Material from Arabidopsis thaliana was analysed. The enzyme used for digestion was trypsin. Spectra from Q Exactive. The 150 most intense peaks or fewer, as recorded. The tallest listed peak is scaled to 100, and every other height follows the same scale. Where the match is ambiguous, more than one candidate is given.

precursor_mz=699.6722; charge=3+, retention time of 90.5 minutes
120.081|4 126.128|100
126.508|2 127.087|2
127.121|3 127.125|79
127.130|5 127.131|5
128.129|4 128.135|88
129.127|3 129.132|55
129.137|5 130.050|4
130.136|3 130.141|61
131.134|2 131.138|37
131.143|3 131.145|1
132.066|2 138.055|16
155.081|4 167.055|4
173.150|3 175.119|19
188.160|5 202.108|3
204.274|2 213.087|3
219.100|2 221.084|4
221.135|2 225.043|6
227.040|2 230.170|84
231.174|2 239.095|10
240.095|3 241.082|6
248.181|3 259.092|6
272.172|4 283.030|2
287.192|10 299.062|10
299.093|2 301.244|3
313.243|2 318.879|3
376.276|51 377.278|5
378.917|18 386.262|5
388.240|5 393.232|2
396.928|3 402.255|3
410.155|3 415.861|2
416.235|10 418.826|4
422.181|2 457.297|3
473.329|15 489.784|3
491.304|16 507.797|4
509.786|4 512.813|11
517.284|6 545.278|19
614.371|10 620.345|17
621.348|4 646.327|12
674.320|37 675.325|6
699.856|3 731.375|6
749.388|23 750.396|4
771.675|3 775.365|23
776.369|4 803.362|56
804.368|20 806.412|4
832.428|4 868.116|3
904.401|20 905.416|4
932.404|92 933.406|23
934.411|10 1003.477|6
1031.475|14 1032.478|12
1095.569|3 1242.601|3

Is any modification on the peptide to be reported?
Yes. The peptide carries the following: a TMT 6/10/11-plex tag on the N-terminus, oxidation on M10 and a TMT 6/10/11-plex tag on K14.

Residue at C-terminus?
Lysine (K).

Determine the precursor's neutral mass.
2095.995 Da. Working: subtract the proton mass 1.00728 from the m/z, then multiply by 3.

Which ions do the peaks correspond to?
{"376.276": "y1", "491.304": "y2", "620.345": "y3", "749.388": "y4", "287.192": "b1", "416.235": "b2", "545.278": "b3", "674.320": "b4", "803.362": "b5", "932.404": "b6", "1031.475": "b7", "731.375": "y4-H2O", "832.428": "y5-CH4SO", "388.240": "a2", "517.284": "a3", "646.327": "a4", "775.365": "a5", "1003.477": "a7", "241.082": "internal EE-H2O", "259.092": "internal EE", "230.170": "whole tag", "126.128": "reporter ion", "127.121": "reporter ion", "127.125": "reporter ion", "127.130": "reporter ion", "127.131": "reporter ion", "128.129": "reporter ion", "128.135": "reporter ion", "129.127": "reporter ion", "129.132": "reporter ion", "129.137": "reporter ion", "130.136": "reporter ion", "130.141": "reporter ion", "131.134": "reporter ion", "131.138": "reporter ion", "131.143": "reporter ion", "131.145": "reporter ion", "231.174": "whole tag M+1", "377.278": "y1 M+1", "621.348": "y3 M+1", "675.325": "b4 M+1", "750.396": "y4 M+1", "776.369": "a5 M+1", "804.368": "b5 M+1", "933.406": "b6 M+1", "934.411": "b6 M+2", "1032.478": "b7 M+1"}

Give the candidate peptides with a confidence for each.
- [TMT6plex]-GEEEEEVVAM[Oxidation]EEDK[TMT6plex] 0.99